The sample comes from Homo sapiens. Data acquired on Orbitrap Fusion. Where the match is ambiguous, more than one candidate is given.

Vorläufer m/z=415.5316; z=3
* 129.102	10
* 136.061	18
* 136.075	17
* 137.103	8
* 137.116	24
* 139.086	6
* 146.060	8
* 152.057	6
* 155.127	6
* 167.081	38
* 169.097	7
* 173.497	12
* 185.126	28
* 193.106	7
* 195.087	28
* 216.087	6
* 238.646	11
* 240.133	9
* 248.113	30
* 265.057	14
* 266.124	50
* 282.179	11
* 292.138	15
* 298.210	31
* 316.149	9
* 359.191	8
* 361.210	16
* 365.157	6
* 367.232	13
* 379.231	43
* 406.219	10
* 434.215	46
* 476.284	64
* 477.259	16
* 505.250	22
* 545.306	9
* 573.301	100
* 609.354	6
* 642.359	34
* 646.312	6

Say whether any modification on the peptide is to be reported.
The answer is yes: phosphorylation on S8 and a heavy SILAC label on R12.

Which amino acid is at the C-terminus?
R, arginine.

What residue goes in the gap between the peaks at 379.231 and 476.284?
The two peaks differ by 97.053; this matches proline (P), residue mass 97.053.

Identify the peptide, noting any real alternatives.
HGAPAAPS[Phospho]PPPR[Label:13C(6)15N(4)] (high)

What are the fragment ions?
169.097,internal AP
185.126,y1
195.087,b2
238.646,y4 2+
240.133,internal APA
248.113,b3-H2O
265.057,internal PS[Phospho]
266.124,b3
282.179,y2
379.231,y3
406.219,a5
434.215,b5
476.284,y4
477.259,a6
505.250,b6
545.306,y5-H3PO4
642.359,y6-H3PO4

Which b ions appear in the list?
b2, b3, b5 and b6.

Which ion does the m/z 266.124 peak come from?
m/z 266.124, ion b3, the first 3 residues (HGA), charge 1+.